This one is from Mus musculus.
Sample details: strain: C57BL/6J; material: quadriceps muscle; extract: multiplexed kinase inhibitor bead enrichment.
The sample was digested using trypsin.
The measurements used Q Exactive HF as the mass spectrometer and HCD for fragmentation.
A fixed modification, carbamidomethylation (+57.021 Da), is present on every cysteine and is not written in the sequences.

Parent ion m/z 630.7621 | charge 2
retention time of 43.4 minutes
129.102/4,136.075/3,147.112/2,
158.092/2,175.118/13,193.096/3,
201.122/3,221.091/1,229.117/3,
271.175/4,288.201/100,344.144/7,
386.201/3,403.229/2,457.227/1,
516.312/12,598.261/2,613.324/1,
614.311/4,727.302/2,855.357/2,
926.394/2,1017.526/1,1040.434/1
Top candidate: GYNAQEYYD[Dehydrated]R - high
Mods: dehydration on D9; Elemental formula: C56H73N15O19; Precursor mass error: -8.8 ppm; Share of listed intensity explained: 17%; Bonds covered: 6 of 9; Measured neutral mass: 1259.510 Da; Order not shown by the fragments: G1-Y2, Y7-D9
Ion assignments: y1 175.12, a2 193.10, Imm-Y 136.08, y5 727.30, y1-NH3 158.09, y7 926.39, y6 855.36, y4 598.26, y8 1040.43, b2 221.09